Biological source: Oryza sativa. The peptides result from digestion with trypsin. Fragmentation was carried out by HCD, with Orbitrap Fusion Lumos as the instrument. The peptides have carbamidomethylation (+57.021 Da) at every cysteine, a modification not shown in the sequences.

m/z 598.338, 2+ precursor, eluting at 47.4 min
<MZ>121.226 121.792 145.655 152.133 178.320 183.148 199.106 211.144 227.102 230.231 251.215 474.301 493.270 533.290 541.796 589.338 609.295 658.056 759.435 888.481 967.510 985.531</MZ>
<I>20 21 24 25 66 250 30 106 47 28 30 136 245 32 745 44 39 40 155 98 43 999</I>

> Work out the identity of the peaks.
y4 474.301, y5 589.338, y7 759.435, y8 888.481, y9 985.531, y9²⁺ 493.270, y10²⁺ 541.796, b2 211.144, y9-H2O 967.510, y10-NH3²⁺ 533.290, a2 183.148, int PE-CO 199.106, int PE 227.102

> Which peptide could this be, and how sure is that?
LPPEAVDLVSR [secure, 99%]

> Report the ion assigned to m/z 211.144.
The peak at m/z 211.144 is the ion b2, which here means the first 2 residues (LP), charge 1+.

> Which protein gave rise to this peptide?
non-specific serine/threonine protein kinase (Os03g0841800, Q0DLX0), residues 339 to 349 (not unique: other genes encoding it, 1).